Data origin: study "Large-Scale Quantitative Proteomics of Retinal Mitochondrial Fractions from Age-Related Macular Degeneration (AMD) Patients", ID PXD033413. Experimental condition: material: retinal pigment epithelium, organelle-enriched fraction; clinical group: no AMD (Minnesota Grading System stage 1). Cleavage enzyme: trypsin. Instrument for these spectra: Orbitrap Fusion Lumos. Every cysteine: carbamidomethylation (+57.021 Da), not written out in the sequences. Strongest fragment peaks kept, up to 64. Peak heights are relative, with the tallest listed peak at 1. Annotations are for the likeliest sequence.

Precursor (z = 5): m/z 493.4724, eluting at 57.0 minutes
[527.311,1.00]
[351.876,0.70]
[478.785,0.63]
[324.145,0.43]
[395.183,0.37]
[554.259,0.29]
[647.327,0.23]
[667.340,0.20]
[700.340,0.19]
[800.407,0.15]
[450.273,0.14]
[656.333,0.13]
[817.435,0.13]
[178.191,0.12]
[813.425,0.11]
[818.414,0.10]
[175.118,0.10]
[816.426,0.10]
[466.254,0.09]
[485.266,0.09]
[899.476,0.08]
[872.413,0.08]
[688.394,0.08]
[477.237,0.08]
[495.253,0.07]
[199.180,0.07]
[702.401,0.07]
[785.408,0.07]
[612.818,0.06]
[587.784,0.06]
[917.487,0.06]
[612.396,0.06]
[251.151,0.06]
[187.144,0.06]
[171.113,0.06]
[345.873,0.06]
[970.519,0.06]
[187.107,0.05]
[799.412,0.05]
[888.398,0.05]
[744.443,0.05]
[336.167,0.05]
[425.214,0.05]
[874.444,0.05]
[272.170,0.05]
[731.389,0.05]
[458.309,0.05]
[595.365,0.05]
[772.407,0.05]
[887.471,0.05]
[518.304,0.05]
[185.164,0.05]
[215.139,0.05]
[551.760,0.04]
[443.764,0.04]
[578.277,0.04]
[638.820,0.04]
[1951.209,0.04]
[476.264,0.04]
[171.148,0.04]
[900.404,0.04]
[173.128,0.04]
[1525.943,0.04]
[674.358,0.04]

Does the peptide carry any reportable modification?
Modifications to report: none.

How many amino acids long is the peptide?
Length: 23 residues.

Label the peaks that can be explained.
internal-AV = 171.113 | y1 = 175.118 | internal-SV = 187.107 | internal-TL-CO = 187.144 | internal-TL = 215.139 | y2 = 272.170 | b2 = 324.145 | y10+++ = 351.876 | b3 = 395.183 | y8++ = 450.273 | b8++ = 477.237 | y9++ = 478.785 | y10-H2O++ = 518.304 | y10++ = 527.311 | y5-NH3 = 595.365 | y5 = 612.396 | b11++ = 612.818 | b12-H2O++ = 647.327 | b12++ = 656.333 | internal-PPQHTL = 674.358 | b21+++ = 731.389 | b7 = 816.426

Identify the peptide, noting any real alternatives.
WHAVPPQHTLGSVPGSSIALRPR (99%)

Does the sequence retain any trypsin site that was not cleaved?
Missed sites: 0.

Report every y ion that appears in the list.
y1, y2, y5, y8, y9 and y10.

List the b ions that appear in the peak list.
b2, b3, b7, b8, b11, b12 and b21.